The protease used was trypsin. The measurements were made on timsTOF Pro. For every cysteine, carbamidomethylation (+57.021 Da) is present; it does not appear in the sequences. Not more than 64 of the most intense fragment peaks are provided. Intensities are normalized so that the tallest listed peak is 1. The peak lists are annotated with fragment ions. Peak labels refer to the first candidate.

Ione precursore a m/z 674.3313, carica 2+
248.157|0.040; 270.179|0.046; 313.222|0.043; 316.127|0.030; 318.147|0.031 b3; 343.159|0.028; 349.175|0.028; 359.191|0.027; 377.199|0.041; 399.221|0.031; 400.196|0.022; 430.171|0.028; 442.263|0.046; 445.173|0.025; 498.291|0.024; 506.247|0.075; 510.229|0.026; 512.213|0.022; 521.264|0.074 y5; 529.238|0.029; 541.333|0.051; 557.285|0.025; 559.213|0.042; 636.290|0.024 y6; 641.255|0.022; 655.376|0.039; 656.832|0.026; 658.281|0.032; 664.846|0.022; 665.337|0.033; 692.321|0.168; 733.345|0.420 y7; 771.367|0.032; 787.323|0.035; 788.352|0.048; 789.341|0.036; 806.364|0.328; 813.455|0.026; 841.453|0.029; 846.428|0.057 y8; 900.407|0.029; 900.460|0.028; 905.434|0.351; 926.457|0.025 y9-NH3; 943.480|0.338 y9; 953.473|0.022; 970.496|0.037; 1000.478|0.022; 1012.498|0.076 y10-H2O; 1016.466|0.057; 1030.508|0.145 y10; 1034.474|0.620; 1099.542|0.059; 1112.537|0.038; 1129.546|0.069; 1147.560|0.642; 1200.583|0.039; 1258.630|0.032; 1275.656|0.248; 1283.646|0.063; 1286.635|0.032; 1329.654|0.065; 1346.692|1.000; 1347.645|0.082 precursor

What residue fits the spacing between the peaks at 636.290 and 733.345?
Delta = 97.055; match: proline (P) (residue mass 97.053).

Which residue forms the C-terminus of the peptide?
That is arginine (R).

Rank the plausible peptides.
LGM(+15.99)SPLPDATSSR, 99%
Further peaks fit a co-eluting peptide: AKIEVNWEETK/2 at m/z 673.85, with y2 248.157, b3 313.222, y3 377.199, b4 442.263, b5 541.333, b6 655.376, y5 692.321, y6 806.364, b7 841.453, y7 905.434, b8 970.496, y8 1034.474, b9 1099.542, y9 1147.560, b10 1200.583, y10 1275.656